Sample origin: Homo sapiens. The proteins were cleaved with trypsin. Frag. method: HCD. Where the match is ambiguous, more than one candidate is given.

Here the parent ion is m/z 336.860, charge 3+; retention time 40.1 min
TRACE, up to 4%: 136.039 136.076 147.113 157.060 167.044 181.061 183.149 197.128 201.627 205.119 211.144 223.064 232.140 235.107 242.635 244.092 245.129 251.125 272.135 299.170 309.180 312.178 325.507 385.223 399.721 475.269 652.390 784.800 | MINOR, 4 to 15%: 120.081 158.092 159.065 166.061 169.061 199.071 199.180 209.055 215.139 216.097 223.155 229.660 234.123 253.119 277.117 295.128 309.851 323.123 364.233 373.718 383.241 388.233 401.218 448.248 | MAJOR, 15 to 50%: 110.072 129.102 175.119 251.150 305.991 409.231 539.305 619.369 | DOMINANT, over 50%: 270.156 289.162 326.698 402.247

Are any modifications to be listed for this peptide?
None.

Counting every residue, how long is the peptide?
The peptide is 9 residues long.

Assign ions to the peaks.
175.119  y1 +R
232.140  y2 +G
289.162  y3 +G
402.247  y4 +L
201.627  y4++
539.305  y5 +H
270.156  y5++
652.390  y6 +L
326.698  y6++
383.241  y7++ +L
244.092  b2 +NE
158.092  y1-NH3
272.135  y3-NH3
385.223  y4-NH3
216.097  a2
223.155  internal LH-CO
251.150  internal LH
364.233  internal LLH
110.072  imm H

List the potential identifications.
#1 NELLHLGGR [high]

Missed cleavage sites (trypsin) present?
No missed sites.

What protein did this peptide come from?
Superkiller complex protein 3 (SKIC3, Q6PGP7), residues 756 to 764.